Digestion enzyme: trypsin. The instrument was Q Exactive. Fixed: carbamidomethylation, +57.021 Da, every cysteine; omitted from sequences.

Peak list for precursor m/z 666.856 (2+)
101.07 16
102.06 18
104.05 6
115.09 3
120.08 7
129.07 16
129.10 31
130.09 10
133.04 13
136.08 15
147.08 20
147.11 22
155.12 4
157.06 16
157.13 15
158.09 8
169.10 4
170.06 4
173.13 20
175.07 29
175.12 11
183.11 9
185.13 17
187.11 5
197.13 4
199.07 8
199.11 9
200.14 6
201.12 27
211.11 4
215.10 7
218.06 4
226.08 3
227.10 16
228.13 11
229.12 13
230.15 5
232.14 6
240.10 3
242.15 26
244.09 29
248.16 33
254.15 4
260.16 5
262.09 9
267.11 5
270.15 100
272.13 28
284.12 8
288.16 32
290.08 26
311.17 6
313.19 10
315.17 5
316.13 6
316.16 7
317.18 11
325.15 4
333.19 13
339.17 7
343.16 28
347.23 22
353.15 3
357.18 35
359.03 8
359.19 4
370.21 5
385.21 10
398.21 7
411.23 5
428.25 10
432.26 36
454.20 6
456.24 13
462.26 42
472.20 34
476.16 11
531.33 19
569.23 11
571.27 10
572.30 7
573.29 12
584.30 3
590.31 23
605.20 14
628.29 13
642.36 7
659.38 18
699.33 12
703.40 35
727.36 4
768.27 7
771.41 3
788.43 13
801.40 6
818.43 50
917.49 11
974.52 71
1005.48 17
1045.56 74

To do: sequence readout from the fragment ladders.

Precursor neutral mass is 1331.697 Da (m/z 666.856, charge state 2+).

The y ions, taken from the C-terminus, build up from water plus a proton (19.018):
y1 147.11: +128.09 = K
y2 248.16: +101.05 = T
y3 347.23: +99.07 = V
y4 462.26: +115.03 = D
y5 590.31: +128.05 = Q
y6 703.40: +113.09 = L/I
y7 818.43: +115.03 = D
y8 917.49: +99.06 = V
y9 974.52: +57.03 = G
y10 1045.56: +71.04 = A
Step from the final y ion to the whole peptide (MH+): 287.14 = a gap that could be M + R, or T + W

b series read N-terminus first; origin at a proton (1.007):
b2 175.07: +174.06 = perhaps S + S
b3 288.16: +113.09 = L/I
b4 359.19: +71.03 = A

These steps get as far as (174.06 Da)LAGVDLQDVTK, leaving the gaps open. L stands for leucine or isoleucine, which have the same mass.

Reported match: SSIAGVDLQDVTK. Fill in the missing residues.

Gap 174.06 -> SS (174.064)
Peptide mass: 1331.693 Da (calculated).

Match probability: 0.99
Marked peaks: {"101.07": "immonium Q", "129.07": "internal AG", "129.10": "y1-H2O", "130.09": "y1-NH3", "147.08": "a2", "147.11": "y1", "157.06": "b2-H2O", "157.13": "internal IA-CO", "173.13": "internal SI-CO", "175.07": "b2", "183.11": "internal SI-H2O", "185.13": "internal IA", "187.11": "internal VD-CO", "201.12": "internal SI", "215.10": "internal VD", "228.13": "internal AGV", "229.12": "internal DL", "230.15": "y2-H2O", "242.15": "internal LQ", "244.09": "internal QD", "248.16": "y2", "260.16": "a3", "270.15": "b3-H2O", "272.13": "internal GVD", "288.16": "b3", "343.16": "internal QDV", "347.23": "y3", "357.18": "internal DLQ", "359.19": "b4", "385.21": "internal GVDL", "398.21": "b5-H2O", "456.24": "internal VDLQ", "462.26": "y4", "472.20": "internal DLQD", "573.29": "y5-NH3", "590.31": "y5", "703.40": "y6", "801.40": "y7-NH3", "818.43": "y7", "917.49": "y8", "974.52": "y9", "1045.56": "y10"}